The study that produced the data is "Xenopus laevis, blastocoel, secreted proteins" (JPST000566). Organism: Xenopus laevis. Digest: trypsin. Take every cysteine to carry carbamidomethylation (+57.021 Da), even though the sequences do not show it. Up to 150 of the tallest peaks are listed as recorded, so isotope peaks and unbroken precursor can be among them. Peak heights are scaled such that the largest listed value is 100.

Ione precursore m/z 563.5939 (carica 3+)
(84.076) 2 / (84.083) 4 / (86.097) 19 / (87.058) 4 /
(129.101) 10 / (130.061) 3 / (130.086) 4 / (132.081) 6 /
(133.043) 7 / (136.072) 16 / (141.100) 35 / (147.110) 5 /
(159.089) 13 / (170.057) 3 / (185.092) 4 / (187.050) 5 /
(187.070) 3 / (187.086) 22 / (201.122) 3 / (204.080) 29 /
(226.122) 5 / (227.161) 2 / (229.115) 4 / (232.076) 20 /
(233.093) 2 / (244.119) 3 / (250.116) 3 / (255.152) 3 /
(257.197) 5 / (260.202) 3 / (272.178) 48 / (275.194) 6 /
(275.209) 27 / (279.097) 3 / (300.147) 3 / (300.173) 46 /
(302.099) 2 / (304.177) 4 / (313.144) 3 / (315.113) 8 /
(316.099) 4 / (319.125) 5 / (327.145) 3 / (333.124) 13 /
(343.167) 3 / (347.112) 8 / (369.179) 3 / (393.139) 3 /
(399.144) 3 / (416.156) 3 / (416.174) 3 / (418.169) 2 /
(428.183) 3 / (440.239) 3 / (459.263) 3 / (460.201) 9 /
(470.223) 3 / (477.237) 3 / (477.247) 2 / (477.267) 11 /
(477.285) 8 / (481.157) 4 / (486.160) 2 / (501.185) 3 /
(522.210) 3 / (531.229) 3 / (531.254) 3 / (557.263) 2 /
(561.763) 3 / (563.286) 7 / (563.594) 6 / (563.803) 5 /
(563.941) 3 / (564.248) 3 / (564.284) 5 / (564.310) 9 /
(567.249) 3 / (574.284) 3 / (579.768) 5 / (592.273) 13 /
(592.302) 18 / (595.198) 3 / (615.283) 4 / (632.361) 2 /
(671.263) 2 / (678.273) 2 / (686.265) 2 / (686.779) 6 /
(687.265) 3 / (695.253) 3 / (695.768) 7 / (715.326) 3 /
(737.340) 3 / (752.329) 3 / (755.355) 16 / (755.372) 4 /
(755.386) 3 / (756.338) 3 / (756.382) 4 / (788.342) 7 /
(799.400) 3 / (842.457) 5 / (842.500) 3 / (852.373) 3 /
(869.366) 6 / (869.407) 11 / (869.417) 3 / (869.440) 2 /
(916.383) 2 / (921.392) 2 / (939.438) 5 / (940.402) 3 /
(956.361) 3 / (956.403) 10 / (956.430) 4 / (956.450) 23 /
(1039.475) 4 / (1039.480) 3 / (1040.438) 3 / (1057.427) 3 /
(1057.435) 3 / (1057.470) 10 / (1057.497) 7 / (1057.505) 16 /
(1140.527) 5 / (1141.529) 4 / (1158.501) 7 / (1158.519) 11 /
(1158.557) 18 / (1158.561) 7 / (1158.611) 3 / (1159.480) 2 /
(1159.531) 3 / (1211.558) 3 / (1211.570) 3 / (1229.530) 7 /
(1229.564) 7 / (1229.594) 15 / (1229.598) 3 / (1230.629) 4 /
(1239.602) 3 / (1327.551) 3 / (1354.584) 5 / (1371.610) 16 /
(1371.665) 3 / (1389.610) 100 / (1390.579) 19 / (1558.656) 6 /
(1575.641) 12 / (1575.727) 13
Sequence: LWCATTSNYDSDKK
Conf.: 99%
PTMs: only the fixed ones
Calculated monoisotopic mass: 1687.7512 Da
Explained intensity: 53%
Cleavages seen: 12 of 13
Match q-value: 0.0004
Measured neutral mass: 1687.760 Da
Labelled peaks: 84.083: Imm-K-17 | 86.097: Imm-L/I | 87.058: Imm-N | 129.101: y1-18 | 130.086: y1-17 | 133.043: Imm-C(cam) | 147.110: y1 | 159.089: Imm-W | 204.080: int(CA-28) | 232.076: int(CA) | 257.197: y2-18 | 272.178: a2 | 275.209: y2 | 279.097: int(YD) | 300.173: b2 | 315.113: int(CAT-18) | 319.125: int(WC-28) | 333.124: int(CAT) | 347.112: int(WC) | 369.179: y6-18^2 | 393.139: int(NYD) | 459.263: y4-18 | 460.201: b3 | 477.267: y4 | 481.157: int(YDSD) | 531.229: b4 | 563.594: parent^3 | 574.284: y5-18 | 579.768: y10^2 | 592.302: y5 | 615.283: y11^2 | 686.779: y12-17^2 | 715.326: b6-18 | 737.340: y6-18 | 755.355: y6 | 788.342: y13^2 | 852.373: y7-17 | 869.407: y7 | 916.383: b8-18 | 956.430: y8 | 1039.475: y9-18 | 1040.438: y9-17 | 1057.470: y9 | 1140.527: y10-18 | 1141.529: y10-18 isotope | 1158.519: y10 | 1211.570: y11-18 | 1229.564: y11 | 1371.610: y12-18 | 1389.610: y12 | 1558.656: y13-17 | 1575.641: y13